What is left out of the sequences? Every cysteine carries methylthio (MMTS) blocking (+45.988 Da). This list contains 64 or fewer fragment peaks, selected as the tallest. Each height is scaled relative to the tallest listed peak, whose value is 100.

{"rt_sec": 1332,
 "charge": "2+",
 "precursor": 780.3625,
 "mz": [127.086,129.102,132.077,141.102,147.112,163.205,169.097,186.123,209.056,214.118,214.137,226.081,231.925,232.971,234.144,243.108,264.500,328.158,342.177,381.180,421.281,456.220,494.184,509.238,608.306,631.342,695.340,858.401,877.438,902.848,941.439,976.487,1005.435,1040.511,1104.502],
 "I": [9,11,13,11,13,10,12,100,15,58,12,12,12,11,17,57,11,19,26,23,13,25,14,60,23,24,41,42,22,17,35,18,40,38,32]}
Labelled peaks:
- a2, 186.123
- y5, 509.238
- b2, 214.118
- internal NQ, 243.108
- y8, 858.401
- y7, 695.340
- y9, 1005.435
- y10-CH4SO, 1040.511
- y9-CH4SO, 941.439
- y10, 1104.502
- internal VNQ, 342.177
- b4, 456.220
- y7-CH4SO, 631.342
- y6, 608.306
- y3, 381.180
- b3, 328.158
- y2, 234.144
- y1, 147.112
- y1-H2O, 129.102
Assignment: NVNQVM[Oxidation]YSVGAM[Oxidation]SK, 0.99
Modifications: oxidation on M6 and oxidation on M12 | Elemental formula: C64H106N18O23S2 | Theoretical neutral mass: 1558.7120 Da | Mass error: -1.0 ppm | Bond coverage: 11 of 13 | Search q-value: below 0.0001 | Protein: Myosin heavy chain, muscle-like isoform X6 (LOC103524328, A0A3Q0JLL3) | Position in protein: 416-429 | Species: Diaphorina citri | Precursor neutral mass: 1558.710 Da

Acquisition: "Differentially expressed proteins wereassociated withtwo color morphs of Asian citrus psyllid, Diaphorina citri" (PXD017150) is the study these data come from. Sample: Diaphorina citri. For digestion, trypsin was used. The peptides were measured on Q Exactive.